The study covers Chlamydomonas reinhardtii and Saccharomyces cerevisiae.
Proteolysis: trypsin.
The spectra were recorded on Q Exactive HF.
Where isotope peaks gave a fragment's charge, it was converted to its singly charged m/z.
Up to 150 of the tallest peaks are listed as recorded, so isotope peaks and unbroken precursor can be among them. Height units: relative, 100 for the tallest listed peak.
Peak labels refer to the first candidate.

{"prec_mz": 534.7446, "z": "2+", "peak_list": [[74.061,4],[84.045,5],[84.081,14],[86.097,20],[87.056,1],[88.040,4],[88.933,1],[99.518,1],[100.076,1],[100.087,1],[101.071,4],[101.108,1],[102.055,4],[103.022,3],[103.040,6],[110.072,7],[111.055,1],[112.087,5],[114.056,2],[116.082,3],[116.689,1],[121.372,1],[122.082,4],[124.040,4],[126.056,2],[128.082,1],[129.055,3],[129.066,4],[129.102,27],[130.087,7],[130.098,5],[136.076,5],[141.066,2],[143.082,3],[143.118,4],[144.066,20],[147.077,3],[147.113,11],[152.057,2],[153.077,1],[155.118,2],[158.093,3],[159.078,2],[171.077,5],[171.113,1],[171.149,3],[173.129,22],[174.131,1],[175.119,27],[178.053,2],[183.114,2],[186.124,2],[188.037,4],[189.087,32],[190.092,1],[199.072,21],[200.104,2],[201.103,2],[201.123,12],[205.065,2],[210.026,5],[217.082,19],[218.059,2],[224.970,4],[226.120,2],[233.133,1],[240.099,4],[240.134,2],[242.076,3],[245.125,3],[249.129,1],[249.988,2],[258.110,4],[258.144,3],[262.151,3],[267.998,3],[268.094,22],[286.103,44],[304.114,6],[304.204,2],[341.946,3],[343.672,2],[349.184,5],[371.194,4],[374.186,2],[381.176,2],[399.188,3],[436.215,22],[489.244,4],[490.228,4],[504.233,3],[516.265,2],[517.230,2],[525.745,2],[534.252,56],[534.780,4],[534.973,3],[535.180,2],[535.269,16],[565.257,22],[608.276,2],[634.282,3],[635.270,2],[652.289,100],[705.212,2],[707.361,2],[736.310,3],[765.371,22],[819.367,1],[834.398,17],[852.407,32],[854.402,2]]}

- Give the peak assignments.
  y1 +R = 175.119, y2 +S = 262.151, y3 +S = 349.184, y4 +S = 436.215, y5 +E = 565.257, y6 +S = 652.289, y7 +L = 765.371, y8 +S = 852.407, b2 +DT = 217.082, b3 +S = 304.114, b5 +LS = 504.233, y1-NH3 = 158.093, y2-NH3 = 245.125, y6-H2O = 634.282, y6-NH3 = 635.270, y7-H2O 2+ = 374.186, y8-H2O = 834.398, b2-H2O = 199.072, b3-H2O = 286.103, b4-H2O = 399.188, a1 = 88.040, a2 = 189.087, precursor-H2O 2+ = 525.745, SL-CO internal = 173.129, SL-H2O internal = 183.114, SL internal = 201.123, immonium T = 74.061, immonium E-H2O = 84.045, immonium L/I = 86.097, immonium E = 102.055, immonium R-NH3 = 112.087, SL-CO internal iso1 = 174.131, a2 iso1 = 190.092

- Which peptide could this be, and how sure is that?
  DTSLSESSSR
Confidence in the match: 99%

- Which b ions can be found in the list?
  b2, b3 and b5.

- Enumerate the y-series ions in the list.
  y1, y2, y3, y4, y5, y6, y7 and y8.

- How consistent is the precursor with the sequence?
  By calculation the m/z is 534.7438, which means an error of +1.5 ppm.

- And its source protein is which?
  Ribosome biogenesis ATPase RIX7 (RIX7, Q07844, Saccharomyces cerevisiae), residues 643 to 652.